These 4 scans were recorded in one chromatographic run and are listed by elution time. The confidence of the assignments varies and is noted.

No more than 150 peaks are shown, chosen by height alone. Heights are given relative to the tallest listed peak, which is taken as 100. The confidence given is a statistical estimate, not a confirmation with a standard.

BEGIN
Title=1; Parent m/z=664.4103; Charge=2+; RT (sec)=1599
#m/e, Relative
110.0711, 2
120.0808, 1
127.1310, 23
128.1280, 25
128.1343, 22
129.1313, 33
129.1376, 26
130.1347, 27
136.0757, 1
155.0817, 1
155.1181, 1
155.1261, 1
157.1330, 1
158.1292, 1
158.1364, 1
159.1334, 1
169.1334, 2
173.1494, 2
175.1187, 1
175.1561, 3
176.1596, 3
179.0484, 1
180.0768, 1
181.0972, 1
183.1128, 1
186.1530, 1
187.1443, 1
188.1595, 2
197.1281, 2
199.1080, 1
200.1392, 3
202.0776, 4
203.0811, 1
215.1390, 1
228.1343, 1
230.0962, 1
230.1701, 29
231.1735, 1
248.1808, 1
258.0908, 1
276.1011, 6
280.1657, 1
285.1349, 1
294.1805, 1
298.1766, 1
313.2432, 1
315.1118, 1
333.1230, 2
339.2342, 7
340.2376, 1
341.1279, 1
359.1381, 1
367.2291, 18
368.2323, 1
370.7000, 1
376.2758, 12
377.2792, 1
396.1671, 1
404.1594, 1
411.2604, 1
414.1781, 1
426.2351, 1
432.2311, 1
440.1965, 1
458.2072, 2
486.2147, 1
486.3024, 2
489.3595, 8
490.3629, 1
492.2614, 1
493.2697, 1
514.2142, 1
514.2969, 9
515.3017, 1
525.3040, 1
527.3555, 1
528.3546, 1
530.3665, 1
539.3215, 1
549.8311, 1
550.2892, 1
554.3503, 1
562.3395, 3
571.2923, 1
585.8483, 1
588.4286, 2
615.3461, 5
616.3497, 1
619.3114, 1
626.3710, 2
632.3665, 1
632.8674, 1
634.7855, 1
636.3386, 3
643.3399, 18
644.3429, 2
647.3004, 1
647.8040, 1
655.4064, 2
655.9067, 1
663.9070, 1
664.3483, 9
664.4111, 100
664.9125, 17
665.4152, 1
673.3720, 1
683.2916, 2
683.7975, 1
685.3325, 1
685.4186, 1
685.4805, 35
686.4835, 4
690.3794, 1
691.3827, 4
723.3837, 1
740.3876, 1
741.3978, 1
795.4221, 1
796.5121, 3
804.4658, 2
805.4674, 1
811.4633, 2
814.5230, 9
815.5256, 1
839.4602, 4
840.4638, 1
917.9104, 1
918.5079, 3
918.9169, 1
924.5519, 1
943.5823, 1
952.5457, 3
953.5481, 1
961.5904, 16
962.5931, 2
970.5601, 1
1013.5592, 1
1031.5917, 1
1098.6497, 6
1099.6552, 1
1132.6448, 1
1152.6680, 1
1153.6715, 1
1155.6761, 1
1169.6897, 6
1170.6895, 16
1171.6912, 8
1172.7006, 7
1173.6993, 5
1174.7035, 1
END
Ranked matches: {"(tmt)-HFEPVLK(tmt)": "highly likely"}
Ions assigned: 664.41: parent²⁺; 685.48: y(4); 129.13: reporter; 230.17: cleaved tag; 130.13: reporter; 129.14: reporter; 128.13: reporter; 127.13: reporter; 128.13: reporter; 367.23: b(1); 643.34: b(3); 664.91: parent²⁺+i; 961.59: y(6); 376.28: y(1); 514.30: b(2); 814.52: y(5); 489.36: y(2); 339.23: a(1); 615.35: a(3); 686.48: y(4)+i; 839.46: b(5); 952.55: b(6); 796.51: y(5)-H2O; 962.59: y(6)+i; 486.30: a(2); 110.07: imm H; 644.34: b(3)+i; 811.46: a(5); 655.41: parent-H2O²⁺; 169.13: internal PV-CO; 197.13: internal PV; 588.43: y(3); 740.39: b(4); 924.55: a(6); 231.17: cleaved tag+i; 815.53: y(5)+i; 665.42: parent²⁺+2i; 377.28: y(1)+i; 368.23: b(1)+i; 120.08: imm F; 515.30: b(2)+i; 953.55: b(6)+i; 490.36: y(2)+i; 655.91: parent-H2O²⁺+i; 370.70: b(4)²⁺; 840.46: b(5)+i; 943.58: y(6)-H2O; 616.35: a(3)+i; 340.24: a(1)+i; 741.40: b(4)+i

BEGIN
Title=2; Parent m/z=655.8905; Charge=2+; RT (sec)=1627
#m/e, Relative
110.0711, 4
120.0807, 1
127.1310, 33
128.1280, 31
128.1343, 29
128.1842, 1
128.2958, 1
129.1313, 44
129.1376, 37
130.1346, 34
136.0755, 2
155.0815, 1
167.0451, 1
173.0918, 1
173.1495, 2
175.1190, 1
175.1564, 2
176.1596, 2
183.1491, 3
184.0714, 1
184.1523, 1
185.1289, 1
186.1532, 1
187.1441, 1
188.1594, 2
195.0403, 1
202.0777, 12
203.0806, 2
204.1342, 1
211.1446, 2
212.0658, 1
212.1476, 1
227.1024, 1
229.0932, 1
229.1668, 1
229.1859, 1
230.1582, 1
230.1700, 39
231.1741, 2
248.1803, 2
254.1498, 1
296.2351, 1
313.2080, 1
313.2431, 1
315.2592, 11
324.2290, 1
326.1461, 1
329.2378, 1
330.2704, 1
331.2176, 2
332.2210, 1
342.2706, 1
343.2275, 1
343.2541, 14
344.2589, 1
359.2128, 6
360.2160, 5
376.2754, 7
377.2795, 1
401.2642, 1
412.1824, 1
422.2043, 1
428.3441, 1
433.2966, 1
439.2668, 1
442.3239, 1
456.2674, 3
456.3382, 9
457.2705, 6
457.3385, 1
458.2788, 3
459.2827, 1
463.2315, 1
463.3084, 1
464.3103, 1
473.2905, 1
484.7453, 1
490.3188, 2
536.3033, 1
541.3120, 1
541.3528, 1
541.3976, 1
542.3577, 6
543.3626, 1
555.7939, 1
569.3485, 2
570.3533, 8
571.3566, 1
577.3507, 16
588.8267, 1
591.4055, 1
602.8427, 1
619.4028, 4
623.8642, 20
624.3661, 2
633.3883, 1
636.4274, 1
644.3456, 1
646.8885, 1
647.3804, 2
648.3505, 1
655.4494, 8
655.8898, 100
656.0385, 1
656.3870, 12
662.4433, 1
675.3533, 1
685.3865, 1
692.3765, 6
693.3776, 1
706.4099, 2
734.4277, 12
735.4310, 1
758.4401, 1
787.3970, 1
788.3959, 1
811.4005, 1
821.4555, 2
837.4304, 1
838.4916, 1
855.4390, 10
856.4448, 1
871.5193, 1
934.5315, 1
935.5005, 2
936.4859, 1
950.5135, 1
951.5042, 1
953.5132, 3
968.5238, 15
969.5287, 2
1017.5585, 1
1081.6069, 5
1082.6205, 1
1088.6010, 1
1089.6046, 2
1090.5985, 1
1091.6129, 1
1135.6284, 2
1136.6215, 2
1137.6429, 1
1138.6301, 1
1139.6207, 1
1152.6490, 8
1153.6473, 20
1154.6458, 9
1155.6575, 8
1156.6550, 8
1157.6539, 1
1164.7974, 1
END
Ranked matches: {"(tmt)-ILYDSNK(tmt)": "more likely than not", "(tmt)-LIYDSNK(tmt)": "less likely"}
I/L variants: identical fragment masses.
Ions assigned (best match): 655.89: parent²⁺; 129.13: reporter; 230.17: cleaved tag; 129.14: reporter; 130.13: reporter; 127.13: reporter; 128.13: reporter; 128.13: reporter; 577.35: y(3); 968.52: y(6); 343.25: b(1); 734.43: b(4); 656.39: parent²⁺+i; 315.26: a(1); 855.44: y(5); 456.34: b(2); 376.28: y(1); 692.38: y(4); 619.40: b(3); 490.32: y(2); 821.46: b(5); 136.08: imm Y; 935.50: b(6); 231.17: cleaved tag+i; 647.38: parent-NH3²⁺; 969.53: y(6)+i; 428.34: a(2); 646.89: parent-H2O²⁺; 377.28: y(1)+i; 856.44: y(5)+i; 591.41: a(3); 735.43: b(4)+i; 344.26: b(1)+i; 675.35: y(4)-NH3; 457.34: b(2)+i; 837.43: y(5)-H2O; 473.29: y(2)-NH3; 951.50: y(6)-NH3; 950.51: y(6)-H2O; 693.38: y(4)+i

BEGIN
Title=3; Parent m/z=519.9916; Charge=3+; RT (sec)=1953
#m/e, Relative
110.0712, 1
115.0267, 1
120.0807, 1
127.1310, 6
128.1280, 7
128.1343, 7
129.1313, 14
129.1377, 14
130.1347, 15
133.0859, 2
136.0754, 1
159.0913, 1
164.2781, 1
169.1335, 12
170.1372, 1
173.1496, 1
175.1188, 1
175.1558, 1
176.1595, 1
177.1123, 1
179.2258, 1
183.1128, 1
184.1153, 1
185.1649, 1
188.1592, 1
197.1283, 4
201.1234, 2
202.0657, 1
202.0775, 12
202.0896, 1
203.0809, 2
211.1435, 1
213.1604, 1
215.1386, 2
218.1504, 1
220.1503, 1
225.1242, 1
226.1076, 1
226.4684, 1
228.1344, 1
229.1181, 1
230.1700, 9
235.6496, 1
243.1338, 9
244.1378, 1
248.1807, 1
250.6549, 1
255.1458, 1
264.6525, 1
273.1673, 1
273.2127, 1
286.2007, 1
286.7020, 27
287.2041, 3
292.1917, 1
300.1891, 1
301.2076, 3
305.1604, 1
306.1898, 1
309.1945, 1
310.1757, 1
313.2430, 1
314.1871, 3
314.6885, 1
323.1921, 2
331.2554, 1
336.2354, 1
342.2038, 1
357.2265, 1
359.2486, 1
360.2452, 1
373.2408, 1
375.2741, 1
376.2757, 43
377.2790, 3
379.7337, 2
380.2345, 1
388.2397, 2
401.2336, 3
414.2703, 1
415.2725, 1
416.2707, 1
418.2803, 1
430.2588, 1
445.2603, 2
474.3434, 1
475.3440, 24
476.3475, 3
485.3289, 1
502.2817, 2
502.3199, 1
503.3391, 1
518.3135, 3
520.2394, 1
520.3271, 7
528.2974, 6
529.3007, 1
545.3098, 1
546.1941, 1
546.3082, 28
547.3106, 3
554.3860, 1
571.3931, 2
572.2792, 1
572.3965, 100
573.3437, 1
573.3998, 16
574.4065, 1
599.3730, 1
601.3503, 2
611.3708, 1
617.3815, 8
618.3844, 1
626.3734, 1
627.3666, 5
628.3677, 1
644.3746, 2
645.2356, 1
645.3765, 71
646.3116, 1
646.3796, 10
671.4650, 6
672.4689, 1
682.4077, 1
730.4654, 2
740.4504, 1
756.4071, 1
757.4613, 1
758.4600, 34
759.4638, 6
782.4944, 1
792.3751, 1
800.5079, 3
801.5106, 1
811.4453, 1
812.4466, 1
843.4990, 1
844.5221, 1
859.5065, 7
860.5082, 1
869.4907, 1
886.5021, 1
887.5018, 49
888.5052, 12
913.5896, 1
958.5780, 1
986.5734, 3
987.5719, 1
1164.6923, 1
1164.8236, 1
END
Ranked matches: {"(tmt)-ASGTVLEVPVK(tmt)": "almost certain"}
Ions assigned: 572.40: y(3); 645.38: b(5); 887.50: b(7); 376.28: y(1); 758.46: b(6); 546.31: b(4); 286.70: y(3)²⁺; 475.34: y(2); 573.40: y(3)+i; 130.13: reporter; 129.13: reporter; 129.14: reporter; 888.51: b(7)+i; 169.13: internal VP-CO; 646.38: b(5)+i; 243.13: internal LE; 230.17: cleaved tag; 617.38: a(5); 128.13: reporter; 128.13: reporter; 859.51: a(7); 127.13: reporter; 759.46: b(6)+i; 528.30: b(4)-H2O; 671.47: y(4); 627.37: b(5)-H2O; 197.13: internal VP; 301.21: b(1); 287.20: y(3)²⁺+i; 377.28: y(1)+i; 547.31: b(4)+i; 518.31: a(4); 986.57: b(8); 800.51: y(5); 476.35: y(2)+i; 445.26: b(3); 201.12: internal TV; 730.47: a(6); 215.14: internal LE-CO; 388.24: b(2); 336.24: y(4)²⁺; 860.51: a(7)+i; 183.11: internal TV-H2O; 554.39: y(3)-H2O; 958.58: a(8); 529.30: b(4)-H2O+i; 672.47: y(4)+i; 618.38: a(5)+i; 869.49: b(7)-H2O; 273.21: a(1); 782.49: y(5)-H2O; 342.20: internal VLE; 987.57: b(8)+i; 213.16: internal VL; 628.37: b(5)-H2O+i; 801.51: y(5)+i; 170.14: internal VP-CO+i; 244.14: internal LE+i; 185.16: internal VL-CO; 740.45: b(6)-H2O; 229.12: internal EV; 574.41: y(3)+2i; 360.25: a(2); 359.25: y(1)-NH3; 913.59: y(6); 1164.69: b(10)-H2O; 225.12: internal LE-H2O; 184.12: internal TV-H2O+i

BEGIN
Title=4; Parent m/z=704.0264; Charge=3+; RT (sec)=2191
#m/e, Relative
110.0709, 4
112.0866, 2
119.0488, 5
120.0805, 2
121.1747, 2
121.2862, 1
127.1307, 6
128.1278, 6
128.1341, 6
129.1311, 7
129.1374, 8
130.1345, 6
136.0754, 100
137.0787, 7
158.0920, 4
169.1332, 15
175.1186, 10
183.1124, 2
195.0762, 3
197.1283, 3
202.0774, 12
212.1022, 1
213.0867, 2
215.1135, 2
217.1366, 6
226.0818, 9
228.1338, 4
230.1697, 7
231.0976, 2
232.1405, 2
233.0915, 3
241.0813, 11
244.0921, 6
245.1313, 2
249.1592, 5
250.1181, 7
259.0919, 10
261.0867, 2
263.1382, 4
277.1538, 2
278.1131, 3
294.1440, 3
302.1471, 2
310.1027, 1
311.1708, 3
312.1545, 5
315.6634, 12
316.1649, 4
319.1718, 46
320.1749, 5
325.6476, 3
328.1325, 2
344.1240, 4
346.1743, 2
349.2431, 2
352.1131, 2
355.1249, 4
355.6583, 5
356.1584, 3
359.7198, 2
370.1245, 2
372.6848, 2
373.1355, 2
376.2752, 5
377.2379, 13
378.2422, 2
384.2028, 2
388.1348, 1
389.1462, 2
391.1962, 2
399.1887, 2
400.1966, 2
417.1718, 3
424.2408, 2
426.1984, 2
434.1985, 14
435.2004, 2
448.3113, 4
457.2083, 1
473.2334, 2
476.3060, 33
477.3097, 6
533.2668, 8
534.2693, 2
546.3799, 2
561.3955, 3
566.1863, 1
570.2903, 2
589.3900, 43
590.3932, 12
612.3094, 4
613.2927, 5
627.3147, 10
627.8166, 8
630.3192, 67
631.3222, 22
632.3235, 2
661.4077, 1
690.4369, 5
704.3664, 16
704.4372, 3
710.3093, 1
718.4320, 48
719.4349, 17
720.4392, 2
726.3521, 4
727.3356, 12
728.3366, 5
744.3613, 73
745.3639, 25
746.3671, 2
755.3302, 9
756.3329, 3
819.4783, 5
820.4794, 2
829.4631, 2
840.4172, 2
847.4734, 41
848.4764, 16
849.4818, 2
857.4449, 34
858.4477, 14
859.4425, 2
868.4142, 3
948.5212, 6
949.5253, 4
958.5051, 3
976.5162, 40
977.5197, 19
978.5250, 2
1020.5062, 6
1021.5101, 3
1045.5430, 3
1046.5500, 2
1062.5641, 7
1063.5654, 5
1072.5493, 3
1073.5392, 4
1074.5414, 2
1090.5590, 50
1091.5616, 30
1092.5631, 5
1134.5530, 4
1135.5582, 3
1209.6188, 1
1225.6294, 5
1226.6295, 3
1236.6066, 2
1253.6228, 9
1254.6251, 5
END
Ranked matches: {"(tmt)-FVIEEENYINPVDSGR": "almost certain"}
Ions assigned: 136.08: imm Y; 744.36: y(7); 630.32: y(6); 1090.56: b(7); 718.43: b(4); 319.17: y(3); 589.39: b(3); 847.47: b(5); 976.52: b(6); 857.44: y(8); 476.31: b(2); 1091.56: b(7)+i; 745.36: y(7)+i; 631.32: y(6)+i; 977.52: b(6)+i; 719.43: b(4)+i; 848.48: b(5)+i; 169.13: internal PV-CO; 858.45: y(8)+i; 434.20: y(4); 377.24: b(1); 315.66: y(6)²⁺; 727.34: y(7)-NH3; 590.39: b(3)+i; 241.08: internal EE-H2O; 175.12: y(1); 259.09: internal EE; 1253.62: b(8); 226.08: internal EN-H2O; 533.27: y(5); 129.14: reporter; 129.13: reporter; 1062.56: a(7); 137.08: imm Y+i; 230.17: cleaved tag; 250.12: internal NY-CO; 128.13: reporter; 130.13: reporter; 1020.51: y(9); 127.13: reporter; 477.31: b(2)+i; 244.09: internal EN; 948.52: a(6); 128.13: reporter; 1254.63: b(8)+i; 819.48: a(5); 320.17: y(3)+i; 1092.56: b(7)+2i; 249.16: internal YI-CO; 728.34: y(7)-NH3+i; 312.15: internal PVD; 1225.63: a(8); 1063.57: a(7)+i; 613.29: y(6)-NH3; 690.44: a(4); 316.16: y(6)²⁺+i; 448.31: a(2); 726.35: y(7)-H2O; 355.12: internal EEN-H2O; 158.09: y(1)-NH3; 1134.55: y(10); 1073.54: b(7)-NH3; 612.31: y(6)-H2O; 228.13: internal IN; 949.53: a(6)+i; 561.40: a(3); 1072.55: b(7)-H2O; 278.11: internal NY; 197.13: internal PV; 1226.63: a(8)+i; 1021.51: y(9)+i; 417.17: y(4)-NH3; 1135.56: y(10)+i; 311.17: internal NPV; 958.51: b(6)-H2O; 349.24: a(1); 534.27: y(5)+i; 232.14: y(2); 435.20: y(4)+i; 373.14: internal EEN; 746.37: y(7)+2i; 1236.61: b(8)-NH3; 820.48: a(5)+i; 112.09: imm R-NH3; 829.46: b(5)-H2O; 426.20: internal NPVD; 302.15: y(3)-NH3; 391.20: internal NYI; 849.48: b(5)+2i; 370.12: internal EEE-H2O; 215.11: y(2)-NH3; 120.08: imm F; 632.32: y(6)+2i; 277.15: internal YI; 231.10: internal EE-CO; 1074.54: b(7)-NH3+i; 978.53: b(6)+2i; 372.68: y(7)²⁺; 840.42: y(8)-NH3; 399.19: internal PVDS; 378.24: b(1)+i; 720.44: b(4)+2i; 212.10: internal NP; 388.13: internal EEE

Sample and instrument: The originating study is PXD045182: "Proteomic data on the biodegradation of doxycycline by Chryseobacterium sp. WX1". Organism of origin: Chryseobacterium sp. P567. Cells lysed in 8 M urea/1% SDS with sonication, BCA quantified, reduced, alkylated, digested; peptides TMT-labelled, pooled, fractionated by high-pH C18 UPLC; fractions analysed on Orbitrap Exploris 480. Conditions of this sample: strain: WX1; material: cells; time: 24 h; medium: doxycycline degradation medium. The sample was digested using trypsin. MS instrument: Orbitrap Exploris 480 | fragmentation: HCD.